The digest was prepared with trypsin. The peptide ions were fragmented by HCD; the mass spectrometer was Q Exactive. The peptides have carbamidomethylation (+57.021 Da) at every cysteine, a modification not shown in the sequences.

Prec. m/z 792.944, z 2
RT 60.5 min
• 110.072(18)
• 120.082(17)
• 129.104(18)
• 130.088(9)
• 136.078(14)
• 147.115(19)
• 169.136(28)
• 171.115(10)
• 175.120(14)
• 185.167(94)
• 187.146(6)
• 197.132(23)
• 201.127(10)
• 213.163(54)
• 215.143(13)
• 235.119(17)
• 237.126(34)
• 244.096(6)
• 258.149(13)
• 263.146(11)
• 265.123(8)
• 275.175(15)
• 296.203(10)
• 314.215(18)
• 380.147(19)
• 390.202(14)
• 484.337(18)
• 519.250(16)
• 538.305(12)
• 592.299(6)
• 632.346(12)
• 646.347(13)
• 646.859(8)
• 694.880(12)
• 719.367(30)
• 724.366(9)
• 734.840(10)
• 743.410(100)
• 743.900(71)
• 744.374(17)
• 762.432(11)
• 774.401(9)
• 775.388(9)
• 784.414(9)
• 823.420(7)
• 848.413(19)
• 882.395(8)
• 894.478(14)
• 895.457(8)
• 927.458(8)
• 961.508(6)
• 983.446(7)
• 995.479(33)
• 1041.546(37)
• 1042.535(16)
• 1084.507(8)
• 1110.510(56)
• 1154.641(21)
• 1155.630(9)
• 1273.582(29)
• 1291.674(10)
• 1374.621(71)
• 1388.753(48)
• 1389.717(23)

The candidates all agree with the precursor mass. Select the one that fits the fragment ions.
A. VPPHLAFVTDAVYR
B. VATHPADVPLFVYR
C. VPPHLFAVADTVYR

C = VPPHLFAVADTVYR. Matched ions (b and y): 12 for A, 3 for B and 14 for C.

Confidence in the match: 99%
What each peak is:
  110.072 immonium H
  120.082 immonium F
  136.078 immonium Y
  169.136 a2
  175.120 y1
  197.132 b2
  538.305 y4
  646.347 y11++
  694.880 y12++
  724.366 y6
  743.410 y13++
  762.432 b7
  784.414 precursor-NH3++
  823.420 y7
  894.478 y8
  1041.546 y9
  1154.641 y10
  1291.674 y11
  1388.753 y12